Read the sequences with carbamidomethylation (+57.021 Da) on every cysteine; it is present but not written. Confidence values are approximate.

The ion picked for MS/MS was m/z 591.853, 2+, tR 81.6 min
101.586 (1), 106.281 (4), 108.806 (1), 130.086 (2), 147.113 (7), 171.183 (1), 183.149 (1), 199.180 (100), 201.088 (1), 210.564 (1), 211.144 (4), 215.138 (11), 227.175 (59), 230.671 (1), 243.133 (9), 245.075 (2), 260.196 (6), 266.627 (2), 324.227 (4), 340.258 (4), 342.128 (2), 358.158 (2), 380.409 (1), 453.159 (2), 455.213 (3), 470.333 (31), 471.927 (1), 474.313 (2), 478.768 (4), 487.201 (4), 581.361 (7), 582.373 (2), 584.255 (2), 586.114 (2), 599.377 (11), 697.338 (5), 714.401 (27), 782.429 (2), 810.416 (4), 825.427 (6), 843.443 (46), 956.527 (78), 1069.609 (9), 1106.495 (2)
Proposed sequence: LLLEDEPLLK
Reliability: 99%
Elemental formula: C55H95N11O17 | Theoretical neutral mass: 1181.6907 Da | Backbone bonds with an ion: 9 of 9 | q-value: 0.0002 | Protein: DJ-1/PfpI domain-containing protein (AXG93_1275s1420, A0A176VN50) | Position in protein: 82-91 | Taxon: Marchantia polymorpha | Measured neutral mass: 1181.691 Da | Stretches of unproven order: none
Annotated peaks:
101.586 1 n/a
106.281 4 n/a
108.806 1 n/a
130.086 2 y1-NH3
147.113 7 y1
171.183 1 n/a
183.149 1 internal PL-CO
199.180 100 a2
201.088 1 n/a
210.564 1 n/a
211.144 4 internal PL
215.138 11 internal LE-CO
227.175 59 b2
230.671 1 n/a
243.133 9 internal LE
245.075 2 internal ED
260.196 6 y2
266.627 2 n/a
324.227 4 internal PLL
340.258 4 b3
342.128 2 internal DEP
358.158 2 internal LED
380.409 1 n/a
453.159 2 n/a
455.213 3 internal DEPL
470.333 31 y4
471.927 1 n/a
474.313 2 n/a
478.768 4 y8++
487.201 4 internal LEDE
581.361 7 y5-H2O
582.373 2 n/a
584.255 2 n/a
586.114 2 n/a
599.377 11 y5
697.338 5 n/a
714.401 27 y6
782.429 2 a7
810.416 4 b7
825.427 6 y7-H2O
843.443 46 y7
956.527 78 y8
1069.609 9 y9
1106.495 2 n/a

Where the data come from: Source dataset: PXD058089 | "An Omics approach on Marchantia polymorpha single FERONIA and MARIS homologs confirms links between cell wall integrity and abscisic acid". Sample: Marchantia polymorpha. Conditions of this sample: run type: fraction series; material: thallus with rhizoids; pooled conditions: Tak-1, Tak-2, Mpfer-1, Mpmri-1; extract: strong cation exchange fractionation; fraction: SCX fraction 6. The digest was prepared with trypsin. Fragmentation by HCD; spectra measured on Q Exactive Plus.